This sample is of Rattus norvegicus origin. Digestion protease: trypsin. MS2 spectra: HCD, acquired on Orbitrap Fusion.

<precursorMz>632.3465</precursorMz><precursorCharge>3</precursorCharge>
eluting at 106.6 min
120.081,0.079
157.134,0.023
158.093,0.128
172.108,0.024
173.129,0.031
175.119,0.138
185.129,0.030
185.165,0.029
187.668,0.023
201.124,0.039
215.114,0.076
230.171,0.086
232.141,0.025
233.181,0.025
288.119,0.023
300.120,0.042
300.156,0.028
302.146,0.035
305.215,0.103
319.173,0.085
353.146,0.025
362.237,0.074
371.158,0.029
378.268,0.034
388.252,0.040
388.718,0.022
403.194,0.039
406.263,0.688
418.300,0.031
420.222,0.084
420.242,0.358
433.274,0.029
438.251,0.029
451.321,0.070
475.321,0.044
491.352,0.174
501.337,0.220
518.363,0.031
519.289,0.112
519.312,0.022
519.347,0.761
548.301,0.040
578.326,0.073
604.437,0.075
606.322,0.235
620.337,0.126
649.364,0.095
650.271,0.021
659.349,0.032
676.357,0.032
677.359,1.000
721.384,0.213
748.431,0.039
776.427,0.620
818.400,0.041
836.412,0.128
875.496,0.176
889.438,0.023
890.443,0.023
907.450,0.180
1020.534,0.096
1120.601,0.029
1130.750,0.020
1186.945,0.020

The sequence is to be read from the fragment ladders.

Precursor record: m/z 632.3465 | charge 3+ | neutral mass 1894.018 Da.

y ions: C-terminus first, starting mass water plus a proton (19.018):
y1 175.119: +156.101 = R
y2 232.141: +57.022 = G
y3 319.173: +87.032 = S
y4 420.222: +101.049 = T
y5 519.289: +99.067 = V
y6 620.337: +101.048 = T
y7 721.384: +101.047 = T
y8 836.412: +115.028 = D
y9 907.450: +71.038 = A
y10 1020.534: +113.084 = L/I
MH+ exceeds the last y ion by 874.49, corresponding to an unread stretch

Stepping through the b ions from the N-terminus, beginning from a proton (1.007):
b1 420.242: +419.235 = D with the terminal +304.21
b2 606.322: +186.080 = W
b3 677.359: +71.037 = A
b4 776.427: +99.068 = V
b5 875.496: +99.069 = V

Matched to (tmtpro)-DWAVVLADTTVTSGR, 1894.012 Da calc. These steps cannot tell L from I.

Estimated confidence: 0.99
Assigned peaks:
- internal LA-CO, 157.13
- y1-NH3, 158.09
- internal TV-CO, 173.13
- y1, 175.12
- internal LA, 185.13
- internal TV, 201.12
- y2-NH3, 215.11
- y2, 232.14
- internal ADT, 288.12
- internal LAD, 300.16
- y3-NH3, 302.15
- tag ion, 305.22
- y3, 319.17
- y4-NH3, 403.19
- y4, 420.22
- b1, 420.24
- y5, 519.29
- a2, 578.33
- b2, 606.32
- y6, 620.34
- a3, 649.36
- b3-H2O, 659.35
- b3, 677.36
- y7, 721.38
- a4, 748.43
- b4, 776.43
- y8-H2O, 818.40
- y8, 836.41
- b5, 875.50
- y9-H2O, 889.44
- y9-H2O M+1, 890.44
- y9, 907.45
- y10, 1020.53